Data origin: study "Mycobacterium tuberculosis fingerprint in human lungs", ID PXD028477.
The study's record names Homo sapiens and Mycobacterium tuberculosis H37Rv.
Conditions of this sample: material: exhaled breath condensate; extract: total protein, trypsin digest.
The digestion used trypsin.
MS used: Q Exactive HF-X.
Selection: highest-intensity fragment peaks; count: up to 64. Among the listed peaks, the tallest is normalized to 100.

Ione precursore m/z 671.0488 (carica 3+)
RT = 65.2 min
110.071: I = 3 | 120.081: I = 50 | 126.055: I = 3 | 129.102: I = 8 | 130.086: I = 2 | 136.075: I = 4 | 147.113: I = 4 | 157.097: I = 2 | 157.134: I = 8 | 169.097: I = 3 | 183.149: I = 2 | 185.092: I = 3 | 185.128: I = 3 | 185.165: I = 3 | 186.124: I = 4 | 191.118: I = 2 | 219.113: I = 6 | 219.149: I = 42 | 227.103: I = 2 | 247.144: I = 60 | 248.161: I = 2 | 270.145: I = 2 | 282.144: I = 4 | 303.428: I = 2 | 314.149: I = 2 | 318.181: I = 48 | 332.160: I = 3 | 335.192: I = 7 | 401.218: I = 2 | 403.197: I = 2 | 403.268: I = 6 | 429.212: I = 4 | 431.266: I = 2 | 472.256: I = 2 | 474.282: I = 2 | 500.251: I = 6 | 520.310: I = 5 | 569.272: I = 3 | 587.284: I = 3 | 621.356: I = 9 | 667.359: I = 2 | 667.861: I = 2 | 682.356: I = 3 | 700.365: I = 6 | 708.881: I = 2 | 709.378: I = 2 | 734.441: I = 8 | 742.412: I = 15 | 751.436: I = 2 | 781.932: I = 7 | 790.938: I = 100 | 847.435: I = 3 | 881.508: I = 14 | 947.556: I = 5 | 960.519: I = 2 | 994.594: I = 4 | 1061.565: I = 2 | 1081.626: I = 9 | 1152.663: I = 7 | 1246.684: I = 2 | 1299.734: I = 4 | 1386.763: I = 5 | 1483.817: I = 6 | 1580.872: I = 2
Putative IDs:
1. VFAIPPSFASIFLTK(+57.02)STK (0.90)
PTMs: carbamidomethylation on K15
Elemental formula: C97H151N21O25
Theoretical neutral mass: 2010.1190 Da
Precursor error: +2.8 ppm
Explained intensity: 88%
Backbone bonds with an ion: 16 of 17
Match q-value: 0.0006
Neutral mass: 2010.125 Da
Residues whose order the peaks leave open: V1-F2
Identified fragments:
110.071: I = 3 (n/a) | 120.081: I = 50 (imm(F)) | 126.055: I = 3 (n/a) | 129.102: I = 8 (y1-H2O) | 130.086: I = 2 (y1-NH3) | 136.075: I = 4 (n/a) | 147.113: I = 4 (y1) | 157.097: I = 2 (internal PS-CO) | 157.134: I = 8 (internal AI-CO) | 169.097: I = 3 (n/a) | 183.149: I = 2 (n/a) | 185.092: I = 3 (internal PS) | 185.128: I = 3 (internal AI) | 185.165: I = 3 (n/a) | 186.124: I = 4 (n/a) | 191.118: I = 2 (internal FA-CO) | 219.113: I = 6 (internal FA) | 219.149: I = 42 (a2) | 227.103: I = 2 (n/a) | 247.144: I = 60 (b2) | 248.161: I = 2 (y2) | 270.145: I = 2 (n/a) | 282.144: I = 4 (internal PPS) | 303.428: I = 2 (n/a) | 314.149: I = 2 (internal PSF-H2O) | 318.181: I = 48 (b3) | 332.160: I = 3 (internal PSF) | 335.192: I = 7 (y3) | 401.218: I = 2 (n/a) | 403.197: I = 2 (internal PSFA) | 403.268: I = 6 (a4) | 429.212: I = 4 (internal PPSF) | 431.266: I = 2 (b4) | 472.256: I = 2 (n/a) | 474.282: I = 2 (n/a) | 500.251: I = 6 (internal PPSFA) | 520.310: I = 5 (y4) | 569.272: I = 3 (n/a) | 587.284: I = 3 (internal PPSFAS) | 621.356: I = 9 (y5) | 667.359: I = 2 (n/a) | 667.861: I = 2 (n/a) | 682.356: I = 3 (n/a) | 700.365: I = 6 (n/a) | 708.881: I = 2 (n/a) | 709.378: I = 2 (n/a) | 734.441: I = 8 (y6) | 742.412: I = 15 (y13^2) | 751.436: I = 2 (n/a) | 781.932: I = 7 (y14-H2O^2) | 790.938: I = 100 (y14^2) | 847.435: I = 3 (n/a) | 881.508: I = 14 (y7) | 947.556: I = 5 (n/a) | 960.519: I = 2 (n/a) | 994.594: I = 4 (y8) | 1061.565: I = 2 (n/a) | 1081.626: I = 9 (y9) | 1152.663: I = 7 (y10) | 1246.684: I = 2 (n/a) | 1299.734: I = 4 (y11) | 1386.763: I = 5 (y12) | 1483.817: I = 6 (y13) | 1580.872: I = 2 (y14)